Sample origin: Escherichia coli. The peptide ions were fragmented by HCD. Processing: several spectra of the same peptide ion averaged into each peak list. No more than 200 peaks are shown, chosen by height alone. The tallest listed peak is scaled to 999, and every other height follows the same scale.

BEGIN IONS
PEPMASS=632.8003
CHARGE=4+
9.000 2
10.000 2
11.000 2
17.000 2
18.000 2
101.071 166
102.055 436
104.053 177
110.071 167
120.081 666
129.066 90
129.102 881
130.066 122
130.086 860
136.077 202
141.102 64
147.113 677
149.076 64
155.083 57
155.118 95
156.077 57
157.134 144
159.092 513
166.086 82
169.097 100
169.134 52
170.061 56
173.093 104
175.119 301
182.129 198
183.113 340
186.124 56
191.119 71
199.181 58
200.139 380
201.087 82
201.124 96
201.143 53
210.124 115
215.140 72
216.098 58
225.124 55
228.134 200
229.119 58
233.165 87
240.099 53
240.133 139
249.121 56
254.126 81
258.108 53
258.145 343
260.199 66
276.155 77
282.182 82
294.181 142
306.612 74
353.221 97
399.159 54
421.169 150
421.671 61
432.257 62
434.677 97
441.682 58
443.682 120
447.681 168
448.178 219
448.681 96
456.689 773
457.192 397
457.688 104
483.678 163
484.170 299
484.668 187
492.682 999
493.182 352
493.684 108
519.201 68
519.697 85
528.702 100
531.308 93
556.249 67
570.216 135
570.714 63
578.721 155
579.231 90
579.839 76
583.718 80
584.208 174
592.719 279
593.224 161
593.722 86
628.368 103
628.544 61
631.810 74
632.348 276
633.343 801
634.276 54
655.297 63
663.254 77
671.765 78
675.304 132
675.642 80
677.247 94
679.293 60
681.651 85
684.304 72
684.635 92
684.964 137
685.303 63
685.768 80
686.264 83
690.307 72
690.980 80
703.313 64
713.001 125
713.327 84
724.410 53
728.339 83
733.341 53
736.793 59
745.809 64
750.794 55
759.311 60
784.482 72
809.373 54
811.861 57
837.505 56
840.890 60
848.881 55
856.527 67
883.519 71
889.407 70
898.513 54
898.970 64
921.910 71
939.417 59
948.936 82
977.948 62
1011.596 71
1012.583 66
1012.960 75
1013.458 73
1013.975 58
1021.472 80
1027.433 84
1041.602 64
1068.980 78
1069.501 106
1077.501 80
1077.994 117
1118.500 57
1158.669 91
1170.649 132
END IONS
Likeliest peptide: QVMQSWADAEWFLNRPALAEK and a potassium ion in place of a proton (+37.956 Da), position not fixed by the fragments, 0.99
From protein: Aconitate hydratase B (acnB, P36683) | Location: 145-165 | Protein's organism: Escherichia coli
Fragment annotation: 147.113: y1, 276.155: y2, 531.308: y5, 628.368: y6, 784.482: y7, 898.513: y8, 1011.596: y9, 1158.669: y10, 579.839: y10²⁺, 977.948: y16²⁺, 1021.472: y17²⁺, 228.134: b2, 129.102: y1-H2O, 130.086: y1-NH3, 258.145: y2-H2O, 130.066: y2-NH3²⁺, 840.890: y14-NH3²⁺, 1012.960: y17-NH3²⁺, 210.124: b2-H2O, 556.249: b5-H2O, 1118.500: b19-NH3²⁺, 101.071: a1, 200.139: a2, 628.544: precursor-NH3⁴⁺, 282.182: PAL internal, 353.221: PALA internal, 102.055: E immonium, 104.053: M immonium, 120.081: F immonium, 159.092: W immonium, 201.143: a2 M+1, 1012.583: y9 M+1, 1013.458: y17-NH3²⁺ M+1, 1013.975: y17-NH3²⁺ M+2